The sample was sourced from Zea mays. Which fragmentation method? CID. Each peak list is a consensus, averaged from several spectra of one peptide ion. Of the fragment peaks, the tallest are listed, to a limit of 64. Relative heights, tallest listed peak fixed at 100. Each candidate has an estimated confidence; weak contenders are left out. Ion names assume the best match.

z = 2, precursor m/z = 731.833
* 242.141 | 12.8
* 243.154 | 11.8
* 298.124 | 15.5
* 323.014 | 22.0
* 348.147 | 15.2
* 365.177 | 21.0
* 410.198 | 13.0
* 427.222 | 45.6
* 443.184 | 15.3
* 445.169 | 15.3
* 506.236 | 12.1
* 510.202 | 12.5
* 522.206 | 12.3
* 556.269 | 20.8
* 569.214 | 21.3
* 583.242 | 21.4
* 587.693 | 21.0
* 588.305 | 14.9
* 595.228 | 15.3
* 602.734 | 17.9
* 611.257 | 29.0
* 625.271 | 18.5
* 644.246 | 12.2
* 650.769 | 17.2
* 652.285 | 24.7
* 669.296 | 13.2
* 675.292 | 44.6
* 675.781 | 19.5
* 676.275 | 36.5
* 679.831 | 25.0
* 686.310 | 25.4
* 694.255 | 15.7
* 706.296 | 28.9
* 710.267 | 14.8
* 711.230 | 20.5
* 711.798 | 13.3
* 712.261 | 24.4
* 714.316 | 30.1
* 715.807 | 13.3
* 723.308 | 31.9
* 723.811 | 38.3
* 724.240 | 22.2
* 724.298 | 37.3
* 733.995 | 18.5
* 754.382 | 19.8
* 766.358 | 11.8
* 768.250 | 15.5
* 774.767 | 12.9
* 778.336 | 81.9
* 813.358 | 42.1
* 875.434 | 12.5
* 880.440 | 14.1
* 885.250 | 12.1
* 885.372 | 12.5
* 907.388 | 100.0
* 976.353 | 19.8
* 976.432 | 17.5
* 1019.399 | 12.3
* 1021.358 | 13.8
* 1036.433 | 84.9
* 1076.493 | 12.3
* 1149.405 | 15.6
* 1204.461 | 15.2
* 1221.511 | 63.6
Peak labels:
b2 242.141
b4-NH3 410.198
b4 427.222
int QGQE 443.184
y4 506.236
y9-NH3^2 510.202
b5 556.269
y11-NH3^2 602.734
y11^2 611.257
y12^2 675.292
parent-NH3^2 723.308
parent-NH3^2 13C 723.811
y7 778.336
b7 813.358
y8 907.388
y9-NH3 1019.399
y9 1036.433
y11-NH3 1204.461
y11 1221.511
Ranking:
- LQGQEEQGSEAMR: 99%
Mods: none
Formula: C57H95N19O24S
Calculated monoisotopic mass: 1461.6518 Da
Bonds covered: 7 of 12